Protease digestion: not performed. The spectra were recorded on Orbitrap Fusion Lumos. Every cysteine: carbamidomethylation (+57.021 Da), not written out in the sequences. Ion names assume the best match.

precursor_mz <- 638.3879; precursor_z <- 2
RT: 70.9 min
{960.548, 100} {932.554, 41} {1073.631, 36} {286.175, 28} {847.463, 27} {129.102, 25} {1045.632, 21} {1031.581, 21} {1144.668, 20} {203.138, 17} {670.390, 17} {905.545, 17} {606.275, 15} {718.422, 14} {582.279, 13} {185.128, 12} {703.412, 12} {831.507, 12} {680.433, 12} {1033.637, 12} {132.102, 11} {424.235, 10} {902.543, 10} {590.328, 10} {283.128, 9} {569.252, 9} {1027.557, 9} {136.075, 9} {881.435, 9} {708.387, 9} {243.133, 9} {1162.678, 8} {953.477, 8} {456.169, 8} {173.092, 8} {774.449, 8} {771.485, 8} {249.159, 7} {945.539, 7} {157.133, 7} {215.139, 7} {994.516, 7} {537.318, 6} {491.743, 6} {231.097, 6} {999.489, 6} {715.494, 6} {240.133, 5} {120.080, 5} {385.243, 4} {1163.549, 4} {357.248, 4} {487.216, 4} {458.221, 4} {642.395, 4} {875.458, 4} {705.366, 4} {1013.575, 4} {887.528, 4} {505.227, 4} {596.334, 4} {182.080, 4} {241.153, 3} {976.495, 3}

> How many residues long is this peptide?
Its length is 13 residues.

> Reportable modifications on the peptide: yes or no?
No modification to report.

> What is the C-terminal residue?
Leucine or isoleucine [L/I].

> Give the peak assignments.
132.102 y1 | 185.128 y2-H2O | 203.138 y2 | 215.139 a2 | 243.133 b2 | 424.235 b9++ | 537.318 b11++ | 596.334 b6 | 680.433 y7 | 847.463 b9 | 905.545 y10 | 932.554 a10 | 960.548 b10 | 1033.637 y11 | 1045.632 a11 | 1073.631 b11 | 1144.668 b12 | 1162.678 y12

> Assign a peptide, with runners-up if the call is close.
* IEKPAGPPGILAL | secure, 99%

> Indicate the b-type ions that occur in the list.
b2, b6, b9, b10, b11 and b12.

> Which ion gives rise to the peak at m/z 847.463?
At m/z 847.463 the ion is b9, which denotes the first 9 residues (IEKPAGPPG), charge 1+.